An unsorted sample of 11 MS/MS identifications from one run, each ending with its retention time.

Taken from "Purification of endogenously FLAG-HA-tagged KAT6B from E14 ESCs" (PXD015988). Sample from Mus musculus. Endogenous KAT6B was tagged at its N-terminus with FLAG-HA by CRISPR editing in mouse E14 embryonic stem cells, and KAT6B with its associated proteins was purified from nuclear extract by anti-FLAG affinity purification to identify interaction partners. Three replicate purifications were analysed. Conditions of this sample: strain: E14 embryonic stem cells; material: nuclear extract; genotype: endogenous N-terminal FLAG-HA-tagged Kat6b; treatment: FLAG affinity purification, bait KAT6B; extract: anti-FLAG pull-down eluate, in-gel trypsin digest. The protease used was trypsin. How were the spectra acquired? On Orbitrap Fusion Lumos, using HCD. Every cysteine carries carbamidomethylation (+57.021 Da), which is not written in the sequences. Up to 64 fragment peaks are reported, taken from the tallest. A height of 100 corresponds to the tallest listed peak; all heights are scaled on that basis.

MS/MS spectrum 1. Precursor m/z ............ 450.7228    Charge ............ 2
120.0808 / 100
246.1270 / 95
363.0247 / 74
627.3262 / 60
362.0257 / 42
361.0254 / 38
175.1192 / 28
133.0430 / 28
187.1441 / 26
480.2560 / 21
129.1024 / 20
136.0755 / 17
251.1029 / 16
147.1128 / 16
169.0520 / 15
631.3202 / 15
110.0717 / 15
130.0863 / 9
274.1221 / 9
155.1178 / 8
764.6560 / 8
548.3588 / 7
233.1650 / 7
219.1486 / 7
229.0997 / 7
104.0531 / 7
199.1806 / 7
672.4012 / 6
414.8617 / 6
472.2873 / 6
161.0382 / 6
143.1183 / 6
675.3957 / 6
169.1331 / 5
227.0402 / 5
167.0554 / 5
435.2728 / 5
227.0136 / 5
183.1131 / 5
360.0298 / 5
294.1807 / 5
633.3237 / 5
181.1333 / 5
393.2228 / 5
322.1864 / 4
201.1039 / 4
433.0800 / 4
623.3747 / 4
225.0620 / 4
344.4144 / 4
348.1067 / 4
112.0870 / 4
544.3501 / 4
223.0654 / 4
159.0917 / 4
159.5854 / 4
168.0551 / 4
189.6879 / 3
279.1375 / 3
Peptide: CLFSAFR
Certainty: 99%
Ions assigned:
ion	m/z
F immonium	120.0808
a2	246.1270
y5	627.3262
y1	175.1192
a1	133.0430
y4	480.2560
b2	274.1221
y3	393.2228
y2	322.1864
R-NH3 immonium	112.0870
Eluted at 82.0 min

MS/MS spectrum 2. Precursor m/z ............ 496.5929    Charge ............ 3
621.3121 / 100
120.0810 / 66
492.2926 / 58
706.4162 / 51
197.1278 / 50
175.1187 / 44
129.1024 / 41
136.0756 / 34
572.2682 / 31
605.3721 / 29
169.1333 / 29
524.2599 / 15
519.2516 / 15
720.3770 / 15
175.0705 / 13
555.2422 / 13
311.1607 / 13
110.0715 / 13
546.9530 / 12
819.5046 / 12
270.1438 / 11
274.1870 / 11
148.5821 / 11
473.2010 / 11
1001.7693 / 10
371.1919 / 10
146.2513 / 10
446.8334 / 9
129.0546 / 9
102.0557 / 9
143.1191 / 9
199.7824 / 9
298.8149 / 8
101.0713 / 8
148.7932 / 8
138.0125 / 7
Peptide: QDTQVPVVPYWR
Certainty: 99%
Ions assigned:
ion	m/z
y4	621.3121
y1	175.1187
Y immonium	136.0756
b5	572.2682
y3	524.2599
y5	720.3770
b5-NH3	555.2422
y4++	311.1607
b4	473.2010
a1	101.0713
Eluted at 94.8 min

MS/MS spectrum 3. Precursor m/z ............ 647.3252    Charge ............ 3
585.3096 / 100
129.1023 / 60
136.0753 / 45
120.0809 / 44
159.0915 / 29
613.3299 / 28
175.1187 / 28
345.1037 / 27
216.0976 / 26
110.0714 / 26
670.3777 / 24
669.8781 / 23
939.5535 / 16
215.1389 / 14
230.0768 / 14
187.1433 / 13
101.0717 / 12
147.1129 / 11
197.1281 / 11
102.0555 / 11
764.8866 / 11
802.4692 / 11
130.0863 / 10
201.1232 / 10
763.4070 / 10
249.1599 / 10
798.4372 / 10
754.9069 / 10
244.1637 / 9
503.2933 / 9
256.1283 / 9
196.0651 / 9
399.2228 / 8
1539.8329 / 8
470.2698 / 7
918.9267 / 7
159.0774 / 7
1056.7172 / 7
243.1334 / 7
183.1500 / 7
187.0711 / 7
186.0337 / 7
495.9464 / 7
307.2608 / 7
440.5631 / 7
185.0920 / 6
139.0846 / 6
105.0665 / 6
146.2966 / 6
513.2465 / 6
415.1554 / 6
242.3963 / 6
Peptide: NDDAWLASQHSLVSQLR
Certainty: 99%
Ions assigned:
ion	m/z
W immonium	159.0915
y11++	613.3299
y1	175.1187
b3	345.1037
H immonium	110.0714
y12++ iso1	670.3777
y12++	669.8781
b2	230.0768
Q immonium	101.0717
y7	802.4692
y14++	798.4372
y4	503.2933
y8++	470.2698
Eluted at 89.1 min

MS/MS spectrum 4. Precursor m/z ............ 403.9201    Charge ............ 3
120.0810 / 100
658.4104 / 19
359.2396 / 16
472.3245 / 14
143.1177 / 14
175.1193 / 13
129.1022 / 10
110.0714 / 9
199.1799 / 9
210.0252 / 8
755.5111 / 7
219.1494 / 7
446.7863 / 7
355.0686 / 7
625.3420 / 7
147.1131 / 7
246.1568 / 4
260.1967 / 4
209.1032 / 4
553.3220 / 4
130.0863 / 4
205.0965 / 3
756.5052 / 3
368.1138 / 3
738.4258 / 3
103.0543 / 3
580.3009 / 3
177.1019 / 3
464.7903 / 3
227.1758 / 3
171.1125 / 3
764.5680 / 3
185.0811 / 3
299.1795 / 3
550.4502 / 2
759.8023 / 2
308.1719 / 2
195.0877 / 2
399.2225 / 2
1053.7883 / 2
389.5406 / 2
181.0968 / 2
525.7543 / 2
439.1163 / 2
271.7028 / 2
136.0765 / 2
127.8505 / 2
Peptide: FVAHGLIILAR
Certainty: 99%
Ions assigned:
ion	m/z
F immonium	120.0810
y3	359.2396
y4	472.3245
internal VA-CO	143.1177
y1	175.1193
H immonium	110.0714
internal LI-CO	199.1799
y7	755.5111
a2	219.1494
y8++	446.7863
b6	625.3420
y2	246.1568
internal AH	209.1032
b7	738.4258
internal LI	227.1758
internal VA	171.1125
internal VAH	308.1719
internal HG	195.0877
Eluted at 80.7 min

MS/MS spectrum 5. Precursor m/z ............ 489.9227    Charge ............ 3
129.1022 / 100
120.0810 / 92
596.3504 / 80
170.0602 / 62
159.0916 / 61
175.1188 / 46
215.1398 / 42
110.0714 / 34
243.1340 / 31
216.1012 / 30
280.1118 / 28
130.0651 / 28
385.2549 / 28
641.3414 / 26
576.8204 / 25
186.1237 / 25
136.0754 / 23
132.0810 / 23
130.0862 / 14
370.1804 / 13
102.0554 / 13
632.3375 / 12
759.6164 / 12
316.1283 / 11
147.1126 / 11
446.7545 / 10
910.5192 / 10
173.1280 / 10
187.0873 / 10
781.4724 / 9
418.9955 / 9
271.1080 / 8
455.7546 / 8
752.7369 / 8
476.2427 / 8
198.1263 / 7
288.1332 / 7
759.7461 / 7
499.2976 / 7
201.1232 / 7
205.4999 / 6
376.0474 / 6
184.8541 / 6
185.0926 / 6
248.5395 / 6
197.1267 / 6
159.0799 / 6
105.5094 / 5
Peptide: WELEEGKPNPLR
Certainty: 99%
Ions assigned:
ion	m/z
y5	596.3504
W immonium	159.0916
y1	175.1188
y3	385.2549
y11++	641.3414
y10++	576.8204
E immonium	102.0554
y11-H2O++	632.3375
b2	316.1283
y8-H2O++	446.7545
y7	781.4724
y8++	455.7546
a2	288.1332
y4	499.2976
Eluted at 68.3 min

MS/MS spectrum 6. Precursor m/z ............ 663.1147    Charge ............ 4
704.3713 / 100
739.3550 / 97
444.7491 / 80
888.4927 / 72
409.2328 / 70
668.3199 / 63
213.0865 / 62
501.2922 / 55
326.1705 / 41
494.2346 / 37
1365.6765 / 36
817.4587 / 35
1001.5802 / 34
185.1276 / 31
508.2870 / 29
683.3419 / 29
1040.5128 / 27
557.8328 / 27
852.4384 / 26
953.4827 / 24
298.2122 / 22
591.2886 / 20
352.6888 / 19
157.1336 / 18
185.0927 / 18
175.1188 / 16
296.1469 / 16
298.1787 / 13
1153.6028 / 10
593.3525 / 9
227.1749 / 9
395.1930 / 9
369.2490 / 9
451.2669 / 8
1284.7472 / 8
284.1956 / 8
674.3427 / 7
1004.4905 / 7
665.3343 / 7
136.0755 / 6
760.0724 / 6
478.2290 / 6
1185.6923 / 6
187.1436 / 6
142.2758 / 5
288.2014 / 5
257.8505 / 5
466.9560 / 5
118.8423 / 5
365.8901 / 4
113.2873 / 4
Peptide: HGAIDPLLALLAVPDLSTLACGYLR
Certainty: 99%
Ions assigned:
ion	m/z
b7	704.3713
y6	739.3550
b9++	444.7491
b9	888.4927
b8++	409.2328
y5	668.3199
internal DP	213.0865
b10++	501.2922
internal IDP	326.1705
b5	494.2346
y12	1365.6765
b8	817.4587
b10	1001.5802
internal AI	185.1276
y4	508.2870
y12++	683.3419
y9	1040.5128
b11++	557.8328
y7	852.4384
y8	953.4827
internal LLA	298.2122
b6	591.2886
b7++	352.6888
internal AI-CO	157.1336
internal DP-CO	185.0927
y1	175.1188
b6++	296.1469
y10	1153.6028
b12++	593.3525
internal LL	227.1749
internal ALLA	369.2490
y3	451.2669
internal LAV	284.1956
y12-H2O++	674.3427
Y immonium	136.0755
b12	1185.6923
y2	288.2014
Eluted at 160.1 min

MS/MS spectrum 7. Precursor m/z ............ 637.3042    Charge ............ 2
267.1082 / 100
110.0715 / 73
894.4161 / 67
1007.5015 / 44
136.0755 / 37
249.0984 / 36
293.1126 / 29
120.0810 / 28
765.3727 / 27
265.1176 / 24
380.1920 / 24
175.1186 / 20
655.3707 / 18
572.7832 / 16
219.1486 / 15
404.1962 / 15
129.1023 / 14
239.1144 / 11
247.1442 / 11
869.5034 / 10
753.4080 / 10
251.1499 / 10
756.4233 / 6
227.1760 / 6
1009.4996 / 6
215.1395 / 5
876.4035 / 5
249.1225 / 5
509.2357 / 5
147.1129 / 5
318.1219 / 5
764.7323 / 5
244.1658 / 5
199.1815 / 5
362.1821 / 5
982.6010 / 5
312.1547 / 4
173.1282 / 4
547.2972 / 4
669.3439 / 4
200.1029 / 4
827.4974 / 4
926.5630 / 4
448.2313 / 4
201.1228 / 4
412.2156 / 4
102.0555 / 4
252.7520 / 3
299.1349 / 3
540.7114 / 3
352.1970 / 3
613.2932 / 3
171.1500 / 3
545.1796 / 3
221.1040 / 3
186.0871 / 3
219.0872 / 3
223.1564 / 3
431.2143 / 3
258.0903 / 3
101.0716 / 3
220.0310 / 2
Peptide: [+42.0106]-SHLESMVLCR
Certainty: 99%
Ions assigned:
ion	m/z
b2	267.1082
H immonium	110.0715
y7	894.4161
y8	1007.5015
b2-H2O	249.0984
y6	765.3727
b3	380.1920
y1	175.1186
y9++	572.7832
a2	239.1144
internal HL	251.1499
y7-H2O	876.4035
b4	509.2357
y2-NH3	318.1219
b3-H2O	362.1821
y4	547.2972
y3	448.2313
a1	102.0555
a3	352.1970
internal HL-CO	223.1564
Eluted at 83.3 min

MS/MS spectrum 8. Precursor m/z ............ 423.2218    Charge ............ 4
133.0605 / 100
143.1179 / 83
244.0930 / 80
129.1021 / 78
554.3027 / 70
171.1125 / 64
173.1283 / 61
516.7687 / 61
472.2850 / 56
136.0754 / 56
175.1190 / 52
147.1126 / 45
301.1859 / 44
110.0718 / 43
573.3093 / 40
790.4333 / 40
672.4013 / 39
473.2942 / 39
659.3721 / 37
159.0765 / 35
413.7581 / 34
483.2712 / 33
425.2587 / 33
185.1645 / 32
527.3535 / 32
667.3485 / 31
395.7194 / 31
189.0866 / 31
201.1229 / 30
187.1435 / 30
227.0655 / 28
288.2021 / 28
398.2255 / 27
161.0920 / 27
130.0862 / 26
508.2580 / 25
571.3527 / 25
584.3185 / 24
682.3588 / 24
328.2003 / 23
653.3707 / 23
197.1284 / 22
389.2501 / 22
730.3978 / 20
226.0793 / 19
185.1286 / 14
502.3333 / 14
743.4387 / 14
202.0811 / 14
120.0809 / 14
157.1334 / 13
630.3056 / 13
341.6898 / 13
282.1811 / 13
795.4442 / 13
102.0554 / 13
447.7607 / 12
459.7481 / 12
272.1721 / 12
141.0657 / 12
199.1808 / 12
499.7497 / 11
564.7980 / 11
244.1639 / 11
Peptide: DQLSTLNQHVEHLR
Certainty: 99%
Ions assigned:
ion	m/z
b2	244.0930
y4	554.3027
y8++	516.7687
y1	175.1190
H immonium	110.0718
y9++	573.3093
y6	790.4333
y3	425.2587
y11++	667.3485
y6++	395.7194
b2-NH3	227.0655
y2	288.2021
y8-NH3++	508.2580
y5	653.3707
b2-H2O	226.0793
E immonium	102.0554
y7++	459.7481
y9-NH3++	564.7980
Eluted at 62.8 min

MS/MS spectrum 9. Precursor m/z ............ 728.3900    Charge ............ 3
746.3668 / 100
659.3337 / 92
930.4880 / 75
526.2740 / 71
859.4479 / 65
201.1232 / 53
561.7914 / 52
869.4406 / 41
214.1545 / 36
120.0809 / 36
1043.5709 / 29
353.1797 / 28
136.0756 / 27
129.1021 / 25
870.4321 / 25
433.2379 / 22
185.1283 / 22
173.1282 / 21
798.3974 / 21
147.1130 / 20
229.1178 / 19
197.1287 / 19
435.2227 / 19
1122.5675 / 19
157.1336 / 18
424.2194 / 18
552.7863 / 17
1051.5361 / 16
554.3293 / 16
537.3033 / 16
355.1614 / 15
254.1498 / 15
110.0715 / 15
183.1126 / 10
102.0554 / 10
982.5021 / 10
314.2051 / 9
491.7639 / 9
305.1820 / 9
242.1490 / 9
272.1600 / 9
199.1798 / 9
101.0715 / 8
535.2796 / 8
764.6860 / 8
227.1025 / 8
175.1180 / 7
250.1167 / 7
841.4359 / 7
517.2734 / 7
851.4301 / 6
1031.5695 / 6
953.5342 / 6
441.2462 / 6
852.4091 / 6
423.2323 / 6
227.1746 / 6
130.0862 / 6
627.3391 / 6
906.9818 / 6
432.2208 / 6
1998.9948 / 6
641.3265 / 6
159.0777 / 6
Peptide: QIQALEDALSALALSPEQGTK
Certainty: 99%
Ions assigned:
ion	m/z
y7	746.3668
y6	659.3337
y9	930.4880
y8	859.4479
internal LS	201.1232
b8	869.4406
a2	214.1545
y10	1043.5709
b3-NH3	353.1797
y1-H2O	129.1021
y4	433.2379
internal AL	185.1283
internal LS-CO	173.1282
b7	798.3974
y1	147.1130
b11-H2O	1122.5675
internal AL-CO	157.1336
b4-NH3	424.2194
b10-H2O	1051.5361
b5	554.3293
b5-NH3	537.3033
internal PEQ	355.1614
internal ALS-H2O	254.1498
internal LS-H2O	183.1126
E immonium	102.0554
y3	305.1820
b2	242.1490
internal ALS	272.1600
a1	101.0715
internal PE	227.1025
y8-H2O	841.4359
b8-H2O	851.4301
b4	441.2462
b8-NH3	852.4091
b4-H2O	423.2323
y1-NH3	130.0862
y6-H2O	641.3265
internal SA	159.0777
Eluted at 131.3 min

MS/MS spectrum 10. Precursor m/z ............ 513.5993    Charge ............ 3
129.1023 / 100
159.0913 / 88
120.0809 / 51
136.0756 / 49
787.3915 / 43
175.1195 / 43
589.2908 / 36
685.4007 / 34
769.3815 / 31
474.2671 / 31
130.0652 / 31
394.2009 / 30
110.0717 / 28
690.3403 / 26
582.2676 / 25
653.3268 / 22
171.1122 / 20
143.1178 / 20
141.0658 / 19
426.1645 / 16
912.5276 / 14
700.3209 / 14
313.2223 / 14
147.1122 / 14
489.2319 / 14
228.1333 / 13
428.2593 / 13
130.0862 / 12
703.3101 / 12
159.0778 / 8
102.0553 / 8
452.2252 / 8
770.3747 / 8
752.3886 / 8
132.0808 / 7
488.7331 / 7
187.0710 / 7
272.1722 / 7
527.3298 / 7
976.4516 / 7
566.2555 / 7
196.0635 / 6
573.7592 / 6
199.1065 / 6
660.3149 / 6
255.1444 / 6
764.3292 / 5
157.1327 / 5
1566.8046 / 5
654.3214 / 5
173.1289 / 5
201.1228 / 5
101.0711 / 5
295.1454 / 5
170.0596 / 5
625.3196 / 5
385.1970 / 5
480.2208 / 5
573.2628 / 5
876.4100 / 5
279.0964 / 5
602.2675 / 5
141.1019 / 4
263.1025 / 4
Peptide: VKFDYVPTDTTPR
Certainty: 99%
Ions assigned:
ion	m/z
F immonium	120.0809
Y immonium	136.0756
y7	787.3915
y1	175.1195
y5	589.2908
y7-H2O	769.3815
y4	474.2671
y7++	394.2009
y6	690.3403
b5	653.3268
internal FDY	426.1645
y7-NH3	770.3747
b6	752.3886
y2	272.1722
y2-NH3	255.1444
y5++	295.1454
y7-H2O++	385.1970
Eluted at 68.5 min

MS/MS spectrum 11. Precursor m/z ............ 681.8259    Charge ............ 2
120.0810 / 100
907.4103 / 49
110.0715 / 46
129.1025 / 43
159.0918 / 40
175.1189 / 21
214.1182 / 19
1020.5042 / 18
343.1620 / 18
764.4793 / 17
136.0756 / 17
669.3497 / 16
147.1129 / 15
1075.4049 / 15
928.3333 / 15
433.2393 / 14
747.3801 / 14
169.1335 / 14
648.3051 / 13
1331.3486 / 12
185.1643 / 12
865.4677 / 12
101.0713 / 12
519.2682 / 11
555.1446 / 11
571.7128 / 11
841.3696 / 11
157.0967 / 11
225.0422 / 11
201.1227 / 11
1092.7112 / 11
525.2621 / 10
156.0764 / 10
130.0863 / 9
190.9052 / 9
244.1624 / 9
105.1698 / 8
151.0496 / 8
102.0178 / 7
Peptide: VNELCVEALCR
Certainty: 99%
Ions assigned:
ion	m/z
y7	907.4103
y1	175.1189
b2	214.1182
y8	1020.5042
b3	343.1620
y6	747.3801
y5	648.3051
y4	519.2682
Eluted at 77.7 min